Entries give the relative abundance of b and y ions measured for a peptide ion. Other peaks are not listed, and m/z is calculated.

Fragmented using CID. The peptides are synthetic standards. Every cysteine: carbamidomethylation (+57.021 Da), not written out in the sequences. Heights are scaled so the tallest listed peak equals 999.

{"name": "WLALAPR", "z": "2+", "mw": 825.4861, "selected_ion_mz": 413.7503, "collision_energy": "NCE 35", "mz_values": [175.119, 272.172, 300.171, 343.209, 371.208, 456.293, 484.292, 527.330, 555.329, 640.414], "intensity_values": [30, 410, 529, 140, 190, 220, 90, 999, 20, 40], "label": ["y1", "y2", "b2", "y3", "b3", "y4", "b4", "y5", "b5", "y6"]}

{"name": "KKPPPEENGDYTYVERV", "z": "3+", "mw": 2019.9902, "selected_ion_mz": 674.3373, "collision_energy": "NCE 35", "mz_values": [226.155, 257.197, 274.187, 333.184, 339.203, 354.250, 383.708, 403.230, 451.303, 460.745, 465.240, 489.256, 502.298, 522.753, 546.770, 551.264, 608.286, 628.301, 665.362, 678.825, 737.328, 760.357, 766.409, 785.855, 806.441, 809.891, 834.381, 874.412, 882.907, 920.484, 929.473, 946.955, 952.463, 977.505, 1044.500, 1092.532, 1101.521, 1215.564, 1255.595], "intensity_values": [30, 40, 30, 10, 30, 20, 40, 110, 40, 30, 30, 50, 220, 30, 220, 50, 60, 330, 769, 20, 20, 160, 290, 60, 70, 70, 170, 210, 999, 40, 220, 110, 90, 20, 30, 30, 50, 20, 10], "label": ["b4++", "b2", "y2", "y5++", "b6++", "b3", "y6++", "y3", "b4", "b8++", "y7++", "b9++", "y4", "y8++", "b10++", "y9++", "y10++", "b11++", "y5", "b12++", "y12++", "b13++", "y6", "y13++", "b7", "b14++", "y14++", "b15++", "y15++", "b8", "y7", "y16++", "b16++", "b9", "y8", "b10", "y9", "y10", "b11"]}

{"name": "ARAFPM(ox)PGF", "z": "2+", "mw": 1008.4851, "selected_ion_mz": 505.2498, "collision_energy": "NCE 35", "mz_values": [166.086, 228.146, 320.160, 345.673, 394.200, 422.710, 446.251, 467.196, 543.304, 564.249, 690.339, 782.354, 844.413], "intensity_values": [20, 10, 859, 30, 20, 490, 240, 20, 20, 210, 999, 20, 50], "label": ["y1", "b2", "y3", "b6++", "b7++", "b8++", "b4", "y4", "b5", "y5", "b6", "y7", "b8"]}

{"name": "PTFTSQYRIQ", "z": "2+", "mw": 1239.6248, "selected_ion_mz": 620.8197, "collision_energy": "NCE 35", "mz_values": [199.108, 260.160, 346.176, 354.195, 397.711, 416.262, 447.224, 448.235, 491.243, 521.769, 534.256, 547.785, 572.293, 579.325, 662.314, 707.383, 794.416, 825.378, 895.463, 981.479, 1042.532, 1094.563, 1143.579], "intensity_values": [166, 148, 166, 37, 55, 537, 204, 92, 389, 204, 166, 462, 111, 943, 204, 426, 999, 111, 777, 314, 925, 389, 166], "label": ["b2", "y2", "b3", "y5++", "y6++", "y3", "b4", "y7++", "b8++", "y8++", "b5", "b9++", "y9++", "y4", "b6", "y5", "y6", "b7", "y7", "b8", "y8", "b9", "y9"]}

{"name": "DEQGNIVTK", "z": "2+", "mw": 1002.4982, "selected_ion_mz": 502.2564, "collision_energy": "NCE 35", "mz_values": [147.113, 230.660, 245.077, 248.160, 347.229, 373.135, 380.222, 430.157, 444.743, 460.313, 544.200, 574.356, 631.377, 657.284, 756.352, 759.436, 857.400], "intensity_values": [40, 30, 450, 280, 250, 210, 559, 60, 30, 110, 50, 90, 999, 120, 130, 759, 120], "label": ["y1", "y4++", "b2", "y2", "y3", "b3", "y7++", "b4", "y8++", "y4", "b5", "y5", "y6", "b6", "b7", "y7", "b8"]}

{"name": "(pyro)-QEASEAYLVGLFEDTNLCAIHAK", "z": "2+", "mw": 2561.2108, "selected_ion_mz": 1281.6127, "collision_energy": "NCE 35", "mz_values": [399.151, 468.293, 528.194, 539.330, 599.231, 636.306, 699.361, 709.840, 762.294, 794.893, 812.445, 844.427, 875.378, 900.969, 926.488, 974.447, 982.501, 1018.019, 1027.535, 1031.468, 1082.541, 1126.057, 1142.562, 1144.552, 1208.560, 1226.097, 1271.605, 1291.620, 1418.673, 1420.663, 1531.757, 1588.779, 1636.738, 1687.847, 1800.931, 1863.865, 1963.995], "intensity_values": [30, 30, 80, 30, 440, 20, 90, 10, 500, 20, 50, 30, 350, 70, 70, 200, 80, 60, 240, 190, 20, 50, 190, 70, 20, 20, 100, 10, 490, 90, 120, 999, 10, 280, 140, 50, 30], "label": ["b4", "y4", "b5", "y5", "b6", "y11++", "y6", "y12++", "b7", "y14++", "y7", "y15++", "b8", "y16++", "y8", "b9", "y17++", "y18++", "y9", "b10", "y19++", "y20++", "y10", "b11", "b22++", "y22++", "y11", "b12", "y12", "b13", "y13", "y14", "b15", "y15", "y16", "b17", "y17"]}